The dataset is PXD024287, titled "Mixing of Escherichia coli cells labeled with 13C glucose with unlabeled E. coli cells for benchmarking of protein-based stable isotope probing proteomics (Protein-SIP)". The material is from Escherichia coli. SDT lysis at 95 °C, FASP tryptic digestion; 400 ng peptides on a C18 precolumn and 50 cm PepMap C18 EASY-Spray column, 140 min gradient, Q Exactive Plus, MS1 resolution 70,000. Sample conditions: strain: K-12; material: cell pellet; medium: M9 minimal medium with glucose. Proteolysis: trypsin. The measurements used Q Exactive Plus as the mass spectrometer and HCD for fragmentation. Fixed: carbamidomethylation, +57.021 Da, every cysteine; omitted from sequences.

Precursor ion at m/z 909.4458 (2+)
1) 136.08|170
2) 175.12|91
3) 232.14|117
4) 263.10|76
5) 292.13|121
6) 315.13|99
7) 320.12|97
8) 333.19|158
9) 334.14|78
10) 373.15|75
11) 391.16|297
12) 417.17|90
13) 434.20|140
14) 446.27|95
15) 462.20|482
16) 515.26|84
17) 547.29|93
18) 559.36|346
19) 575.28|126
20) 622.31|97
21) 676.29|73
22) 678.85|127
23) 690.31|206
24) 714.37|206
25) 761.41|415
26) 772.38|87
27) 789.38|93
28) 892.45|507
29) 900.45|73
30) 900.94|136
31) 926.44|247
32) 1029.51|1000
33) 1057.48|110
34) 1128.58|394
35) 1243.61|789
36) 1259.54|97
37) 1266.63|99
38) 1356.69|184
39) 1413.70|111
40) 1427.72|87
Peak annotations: 175.12: y1 +R, 232.14: y2 +G, 333.19: y3 +T, 446.27: y4 +L, 559.36: y5 +L, 761.41: y7 +SD, 892.45: y8 +M, 1029.51: y9 +H, 515.26: y9++, 1128.58: y10 +V, 1243.61: y11 +D, 622.31: y11++, 1356.69: y12 +I, 678.85: y12++, 1427.72: y13 +A, 714.37: y13++, 391.16: b4, 462.20: b5 +A, 575.28: b6 +I, 690.31: b7 +D, 789.38: b8 +V, 926.44: b9 +H, 1057.48: b10 +M, 1259.54: b12 +SD, 373.15: b4-H2O, 434.20: a5, 547.29: a6, 900.45: precursor-H2O++, 900.94: precursor-NH3++, 263.10: internal FD, 320.12: internal GFD, 334.14: internal FDA
Best match: AGFDAIDVHMSDLLTGR
Estimated confidence: high
PTMs: none
Chemical formula: C78H124N22O26S
Precursor error: -0.4 ppm
Bonds covered: 12 of 16
Precursor neutral mass: 1816.877 Da
Residues the ladder does not order: A1-D4, S11-D12